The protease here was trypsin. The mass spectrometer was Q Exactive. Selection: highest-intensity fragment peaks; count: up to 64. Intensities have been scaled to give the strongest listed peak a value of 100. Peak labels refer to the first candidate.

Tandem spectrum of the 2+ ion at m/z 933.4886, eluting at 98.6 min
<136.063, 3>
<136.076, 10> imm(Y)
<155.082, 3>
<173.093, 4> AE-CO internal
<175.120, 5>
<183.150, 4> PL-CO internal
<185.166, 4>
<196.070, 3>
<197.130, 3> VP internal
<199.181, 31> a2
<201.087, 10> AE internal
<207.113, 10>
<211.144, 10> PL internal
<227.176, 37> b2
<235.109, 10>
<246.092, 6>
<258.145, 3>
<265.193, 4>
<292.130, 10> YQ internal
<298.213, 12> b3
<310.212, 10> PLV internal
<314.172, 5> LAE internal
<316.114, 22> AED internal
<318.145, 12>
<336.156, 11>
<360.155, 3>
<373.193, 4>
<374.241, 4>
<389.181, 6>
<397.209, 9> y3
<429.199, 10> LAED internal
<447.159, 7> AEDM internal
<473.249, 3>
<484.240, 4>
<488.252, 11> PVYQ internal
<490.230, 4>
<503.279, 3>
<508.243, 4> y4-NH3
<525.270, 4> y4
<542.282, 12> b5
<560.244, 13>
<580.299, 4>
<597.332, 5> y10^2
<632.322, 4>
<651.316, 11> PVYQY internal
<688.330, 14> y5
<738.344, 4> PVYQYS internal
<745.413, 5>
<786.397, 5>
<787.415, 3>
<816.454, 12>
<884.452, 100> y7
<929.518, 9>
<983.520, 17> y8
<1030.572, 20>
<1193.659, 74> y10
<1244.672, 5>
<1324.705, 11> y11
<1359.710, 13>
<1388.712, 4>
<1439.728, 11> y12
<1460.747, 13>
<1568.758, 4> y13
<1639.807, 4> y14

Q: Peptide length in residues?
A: The peptide is 16 residues long.

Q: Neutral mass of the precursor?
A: It comes to 1864.963 Da, via (m/z − 1.00728) × 2.

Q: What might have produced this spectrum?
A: ILAEDMPLVPVYQYSK - 0.99
Another precursor seems to contribute: SFTATDDVTLAIEEGAVK/2 at m/z 933.97, with b2 235.109, b3 336.156, y4 374.241, y5 503.279, y6 632.322, y7 745.413, y12 1244.672, y13 1359.710, y14 1460.747